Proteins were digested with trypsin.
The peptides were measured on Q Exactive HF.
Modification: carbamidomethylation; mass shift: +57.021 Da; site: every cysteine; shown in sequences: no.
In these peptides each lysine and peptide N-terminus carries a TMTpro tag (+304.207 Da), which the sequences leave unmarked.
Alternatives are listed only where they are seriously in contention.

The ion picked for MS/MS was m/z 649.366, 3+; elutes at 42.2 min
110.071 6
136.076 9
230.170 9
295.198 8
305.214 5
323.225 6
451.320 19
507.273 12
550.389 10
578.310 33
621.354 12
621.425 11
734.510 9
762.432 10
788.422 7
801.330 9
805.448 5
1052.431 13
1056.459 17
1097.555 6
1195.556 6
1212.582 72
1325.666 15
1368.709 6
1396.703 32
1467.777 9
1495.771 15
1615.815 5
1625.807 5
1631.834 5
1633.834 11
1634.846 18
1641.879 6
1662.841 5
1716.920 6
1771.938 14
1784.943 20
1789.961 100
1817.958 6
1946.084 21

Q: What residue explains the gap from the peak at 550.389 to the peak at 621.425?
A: The residue matching the gap of 71.036 is alanine (A), residue mass 71.037.

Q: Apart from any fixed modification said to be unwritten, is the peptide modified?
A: None to report.

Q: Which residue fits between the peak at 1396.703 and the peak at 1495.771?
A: Spacing 99.068 -> valine (V), residue mass 99.068.

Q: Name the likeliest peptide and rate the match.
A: SRQEYEDIAVK
Probability: 99%

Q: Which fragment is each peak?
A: 451.32 [y1] | 550.39 [y2] | 621.43 [y3] | 734.51 [y4] | 805.45 [b4] | 1097.56 [b6] | 1212.58 [b7] | 1325.67 [b8] | 1396.70 [b9] | 1495.77 [b10] | 788.42 [b4-NH3] | 1195.56 [b7-NH3] | 1368.71 [a9] | 1467.78 [a10] | 1946.08 [precursor] | 136.08 [immonium Y] | 305.21 [intact tag]

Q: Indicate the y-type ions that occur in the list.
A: y1, y2, y3 and y4.

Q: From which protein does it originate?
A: UDP-N-acetylglucosamine--peptide N-acetylglucosaminyltransferase 110 kDa subunit (Ogt, P56558), residues 962 to 972.

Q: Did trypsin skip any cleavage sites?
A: n = 1; after R2.

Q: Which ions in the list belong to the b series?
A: b4, b6, b7, b8, b9 and b10.